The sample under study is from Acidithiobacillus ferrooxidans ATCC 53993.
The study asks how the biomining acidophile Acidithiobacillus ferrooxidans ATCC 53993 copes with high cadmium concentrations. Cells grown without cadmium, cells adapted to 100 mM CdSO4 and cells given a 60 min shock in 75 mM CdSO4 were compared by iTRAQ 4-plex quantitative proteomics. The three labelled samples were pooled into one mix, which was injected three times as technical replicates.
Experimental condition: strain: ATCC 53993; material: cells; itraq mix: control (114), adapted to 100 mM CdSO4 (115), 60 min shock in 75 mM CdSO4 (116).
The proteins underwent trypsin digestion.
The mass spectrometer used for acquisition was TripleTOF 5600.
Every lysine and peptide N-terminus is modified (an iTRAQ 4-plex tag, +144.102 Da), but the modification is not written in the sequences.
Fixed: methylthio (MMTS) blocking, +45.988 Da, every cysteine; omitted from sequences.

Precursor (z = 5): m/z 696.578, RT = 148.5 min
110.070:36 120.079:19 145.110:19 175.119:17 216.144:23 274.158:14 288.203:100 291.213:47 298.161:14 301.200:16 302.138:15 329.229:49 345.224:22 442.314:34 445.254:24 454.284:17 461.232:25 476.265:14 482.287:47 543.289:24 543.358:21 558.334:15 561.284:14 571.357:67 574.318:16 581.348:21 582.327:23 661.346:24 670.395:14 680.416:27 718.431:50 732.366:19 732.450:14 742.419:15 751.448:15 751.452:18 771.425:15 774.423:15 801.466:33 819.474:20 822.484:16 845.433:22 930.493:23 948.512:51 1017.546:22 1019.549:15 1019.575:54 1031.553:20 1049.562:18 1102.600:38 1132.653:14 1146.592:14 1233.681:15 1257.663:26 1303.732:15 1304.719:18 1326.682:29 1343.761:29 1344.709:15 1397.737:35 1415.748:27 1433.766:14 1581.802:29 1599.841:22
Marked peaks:
ion	m/z
imm H	110.070
imm F	120.079
intact tag	145.110
y1	175.119
b1	216.144
y2	288.203
b2	329.229
b3	442.314
internal-KGD	445.254
a4	543.358
internal-KGDL	558.334
b4	571.357
b5	718.431
y5	732.450
b6-H2O	801.466
b6	819.474
b7-H2O	930.493
b7	948.512
y8	1019.549
b8-H2O	1031.553
b8	1049.562
b9-H2O	1102.600
y9	1132.653
y10	1233.681
b10	1257.663
y11	1304.719
b11-H2O	1326.682
b11	1344.709
b12-H2O	1397.737
b12	1415.748
y12	1433.766
b14-H2O	1581.802
b14	1599.841
Peptide: ALLEFTETAHSAPSMTTLEATIASEKGDLR
Confidence in the match: 90%
PTMs: only the fixed ones | Calculated monoisotopic mass: 3477.7905 Da | Protein's organism: Acidithiobacillus ferrooxidans | Precursor neutral mass: 3477.854 Da | Order not fixed by the main ion series: A9-H10, P13-S14, M15-L18, A23-E25, K26-D28